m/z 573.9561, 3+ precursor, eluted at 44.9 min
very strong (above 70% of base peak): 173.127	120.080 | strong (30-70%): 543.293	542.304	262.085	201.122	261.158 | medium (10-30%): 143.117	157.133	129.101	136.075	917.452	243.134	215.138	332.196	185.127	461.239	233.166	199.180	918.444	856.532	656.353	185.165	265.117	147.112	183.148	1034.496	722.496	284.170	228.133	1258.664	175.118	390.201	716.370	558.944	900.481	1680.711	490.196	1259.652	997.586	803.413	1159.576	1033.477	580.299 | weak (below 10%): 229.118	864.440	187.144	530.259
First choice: TVNM[Oxidation]VEINFLC[Carbamidomethyl]VHK 0.99
Modified residues: oxidation on M4 and carbamidomethylation on C11 | Theoretical neutral mass: 1718.8484 Da | Precursor error: -1.1 ppm | Explained intensity: 36% | Cleavages seen: 8 of 13 | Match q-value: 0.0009 | Source protein: Probable glycylpeptide N-tetradecanoyltransferase (nmt-1, P46548) | Species: Caenorhabditis elegans
Peak labels: {"Imm-F": 120.080, "y1-H2O+": 129.101, "y1+": 147.112, "a2+": 173.127, "b2+": 201.122, "y2+": 284.170, "internal NM[Oxidation]VE": 490.196, "y9++": 580.299, "y5+": 656.353, "b7+": 803.413, "b8+": 917.452, "y9+": 1159.576, "y10+": 1258.664}

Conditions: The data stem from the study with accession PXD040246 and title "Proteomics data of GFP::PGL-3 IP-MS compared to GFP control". Organism(s): Caenorhabditis elegans. Enzyme: trypsin. Data were collected with HCD fragmentation on Orbitrap Exploris 480.